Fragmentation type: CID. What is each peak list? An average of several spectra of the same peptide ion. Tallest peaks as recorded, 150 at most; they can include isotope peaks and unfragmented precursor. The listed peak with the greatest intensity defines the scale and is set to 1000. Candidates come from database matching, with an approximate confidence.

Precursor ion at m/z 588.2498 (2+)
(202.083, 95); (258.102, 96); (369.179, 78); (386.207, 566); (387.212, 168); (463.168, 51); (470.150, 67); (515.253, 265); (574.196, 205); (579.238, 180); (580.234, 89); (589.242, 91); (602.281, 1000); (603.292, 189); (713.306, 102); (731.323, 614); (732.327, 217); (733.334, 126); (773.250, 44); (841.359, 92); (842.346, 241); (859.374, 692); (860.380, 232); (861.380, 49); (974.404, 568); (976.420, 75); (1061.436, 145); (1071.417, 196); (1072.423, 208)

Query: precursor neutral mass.
Applying (m/z − 1.00728) × 2 yields 1174.485 Da.

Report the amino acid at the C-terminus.
R, arginine.

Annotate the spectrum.
602.281,y_5
859.374,y_7
731.323,y_6
974.404,y_8
386.207,y_3
515.253,y_4
842.346,y_7-NH3
860.380,y_7 13C
732.327,y_6 13C
574.196,b_5
603.292,y_5 13C
579.238,p-H2O^2
387.212,y_3 13C
1061.436,y_9
733.334,y_6 13C2
713.306,y_6-H2O
258.102,internal QE
202.083,b_2
841.359,y_7-H2O
369.179,y_3-NH3
861.380,y_7 13C2
773.250,b_7-NH3

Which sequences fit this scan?
  NSDQESEPNR [99%]

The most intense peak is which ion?
The signal at m/z 602.281 corresponds to y_5, namely the last 5 residues (SEPNR), charge 1+.